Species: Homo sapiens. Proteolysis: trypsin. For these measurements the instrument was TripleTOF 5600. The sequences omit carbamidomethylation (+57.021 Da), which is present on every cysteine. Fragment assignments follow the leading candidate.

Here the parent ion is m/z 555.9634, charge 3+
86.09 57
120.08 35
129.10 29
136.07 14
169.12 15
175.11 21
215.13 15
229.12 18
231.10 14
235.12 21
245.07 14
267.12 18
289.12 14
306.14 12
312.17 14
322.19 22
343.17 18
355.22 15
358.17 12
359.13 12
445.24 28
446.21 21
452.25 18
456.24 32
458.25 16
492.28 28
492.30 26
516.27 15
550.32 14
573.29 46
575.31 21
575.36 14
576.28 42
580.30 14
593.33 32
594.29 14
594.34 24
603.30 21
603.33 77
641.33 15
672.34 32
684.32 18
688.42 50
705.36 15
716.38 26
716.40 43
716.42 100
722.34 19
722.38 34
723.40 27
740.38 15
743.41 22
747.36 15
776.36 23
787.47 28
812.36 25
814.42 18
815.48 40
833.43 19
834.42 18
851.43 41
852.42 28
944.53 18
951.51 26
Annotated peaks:
mz,ion
322.19,y2+ +FR
492.30,y4+ +GL
722.38,y6+ +ET
851.43,y7+ +E
343.17,b3+ +RGE
603.33,b5+ +LF
716.42,b6+ +L
815.48,b7+ +V
944.53,b8+ +E
705.36,y6-NH3+
833.43,y7-H2O+
834.42,y7-NH3+
688.42,a6+
86.09,imm L/I
120.08,imm F
Ranked matches:
- RGELFLVEETGLFR [99%]
Modified residues: none
Formula: C76H120N20O22
Monoisotopic mass: 1664.8886 Da
Mass error: -12.1 ppm
Share of listed intensity explained: 35%
Backbone bonds with an ion: 7 of 13
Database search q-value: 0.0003
Protein match: Rho guanine nucleotide exchange factor 16 (ARHGEF16, Q5VV41)
Position in protein: 505-518
Protein's organism: Homo sapiens
Observed mass: 1664.868 Da
Residues whose order the peaks leave open: R1-E3, L4-F5, E9-T10, G11-L12, F13-R14